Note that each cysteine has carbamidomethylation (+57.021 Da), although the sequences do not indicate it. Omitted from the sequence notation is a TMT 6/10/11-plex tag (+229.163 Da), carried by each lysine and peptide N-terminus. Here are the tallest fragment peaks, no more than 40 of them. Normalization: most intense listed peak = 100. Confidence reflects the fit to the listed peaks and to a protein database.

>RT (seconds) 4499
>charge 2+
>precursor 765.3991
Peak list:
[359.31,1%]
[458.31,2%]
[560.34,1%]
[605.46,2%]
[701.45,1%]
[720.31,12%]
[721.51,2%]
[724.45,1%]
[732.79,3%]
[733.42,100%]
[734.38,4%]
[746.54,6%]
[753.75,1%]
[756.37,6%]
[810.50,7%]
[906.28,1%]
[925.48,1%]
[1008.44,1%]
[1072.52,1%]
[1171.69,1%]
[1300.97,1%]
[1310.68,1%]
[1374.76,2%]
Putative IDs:
1. EVFDGEM(+15.99)TK (confidence 99%)
Elemental formula: C61[13C]8H110N12[15N]2O22S | Calculated monoisotopic mass: 1528.7849 Da | Intensity explained: 17% | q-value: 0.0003 | Protein: Proteasome subunit alpha type (PAPYR_948, A0ABQ8UUW4) | Location: 198-206 | Order not fixed by the main ion series: E1-D4, G5-K9
Identified fragments:
- b4, 720.31
- b4 M+1, 721.51
- parent-18^2+, 756.37
- y5, 810.50

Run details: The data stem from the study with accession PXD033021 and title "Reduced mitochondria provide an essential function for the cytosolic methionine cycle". Sample species: Paratrimastix pyriformis. For digestion, trypsin was used. Fragmentation by CID; spectra measured on Orbitrap Fusion. Fragment masses are of low resolution, good to about 0.5 m/z.